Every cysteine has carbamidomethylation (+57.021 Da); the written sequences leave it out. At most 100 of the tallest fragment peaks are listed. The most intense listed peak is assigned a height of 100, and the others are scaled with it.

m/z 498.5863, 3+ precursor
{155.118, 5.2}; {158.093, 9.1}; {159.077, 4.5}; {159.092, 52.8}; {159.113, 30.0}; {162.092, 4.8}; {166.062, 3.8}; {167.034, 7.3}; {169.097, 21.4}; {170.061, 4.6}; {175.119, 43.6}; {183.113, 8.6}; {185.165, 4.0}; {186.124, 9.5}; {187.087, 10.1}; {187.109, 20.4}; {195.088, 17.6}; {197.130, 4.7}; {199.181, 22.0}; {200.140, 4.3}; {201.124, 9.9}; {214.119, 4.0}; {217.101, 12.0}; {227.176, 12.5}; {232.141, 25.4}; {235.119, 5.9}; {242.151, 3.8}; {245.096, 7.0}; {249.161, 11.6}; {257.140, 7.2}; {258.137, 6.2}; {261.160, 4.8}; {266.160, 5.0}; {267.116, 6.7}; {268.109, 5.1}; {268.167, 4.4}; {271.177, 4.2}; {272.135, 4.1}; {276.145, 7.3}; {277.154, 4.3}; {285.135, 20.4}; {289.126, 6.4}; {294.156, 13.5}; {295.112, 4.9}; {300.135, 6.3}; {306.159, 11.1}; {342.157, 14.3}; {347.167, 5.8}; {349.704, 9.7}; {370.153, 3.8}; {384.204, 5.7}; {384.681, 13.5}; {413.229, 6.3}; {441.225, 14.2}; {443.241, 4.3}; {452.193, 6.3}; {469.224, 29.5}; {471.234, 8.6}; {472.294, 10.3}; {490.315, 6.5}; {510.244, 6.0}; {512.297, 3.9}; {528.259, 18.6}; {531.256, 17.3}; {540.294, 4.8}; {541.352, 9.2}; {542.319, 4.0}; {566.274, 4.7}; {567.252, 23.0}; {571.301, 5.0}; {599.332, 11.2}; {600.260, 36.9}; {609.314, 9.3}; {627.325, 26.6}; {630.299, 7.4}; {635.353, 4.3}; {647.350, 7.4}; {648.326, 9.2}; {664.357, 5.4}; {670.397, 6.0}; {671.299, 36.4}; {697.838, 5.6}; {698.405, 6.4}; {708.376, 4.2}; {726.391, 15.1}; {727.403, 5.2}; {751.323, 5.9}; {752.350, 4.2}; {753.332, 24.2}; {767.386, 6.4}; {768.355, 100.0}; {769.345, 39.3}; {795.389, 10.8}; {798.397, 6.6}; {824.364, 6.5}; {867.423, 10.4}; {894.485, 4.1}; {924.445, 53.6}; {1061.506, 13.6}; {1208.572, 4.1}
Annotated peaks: 158.093 [y1-NH3]; 159.113 [a2]; 169.097 [b2-H2O]; 175.119 [y1]; 187.109 [b2]; 195.088 [int(HG)]; 197.130 [int(VP)]; 257.140 [int(FH-CO)]; 267.116 [int(MY-CO)]; 268.167 [b3-H2O]; 285.135 [int(FH)]; 294.156 [int(HGV)]; 295.112 [int(MY)]; 306.159 [y2]; 342.157 [int(FHG)]; 384.204 [int(VFH)]; 384.681 [y6++]; 441.225 [int(VFHG)]; 452.193 [y3-NH3]; 469.224 [y3]; 471.234 [int(SVFH)]; 531.256 [y9++]; 599.332 [a6]; 600.260 [y4]; 609.314 [b6-H2O]; 627.325 [b6]; 671.299 [y5]; 697.838 [y12++]; 698.405 [a7]; 726.391 [b7]; 751.323 [y6-NH3]; 768.355 [y6]; 867.423 [y7]; 894.485 [b9]; 924.445 [y8]; 1061.506 [y9]; 1208.572 [y10]
Candidate peptides:
1. VSVFHGVPAMYMR, high, 99%
Formula: C68H104N18O16S2
Precursor mass error: +3.4 ppm
Share of listed intensity explained: 54%
Bonds covered: 12 of 12

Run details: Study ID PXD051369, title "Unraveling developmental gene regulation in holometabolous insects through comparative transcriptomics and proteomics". Derived from Bombyx mori. Experimental condition: material: whole animal; time: egg, freshly laid (white); stage: egg. Protease for the digest: trypsin. Fragmentation: HCD; instrument: Orbitrap Exploris 480.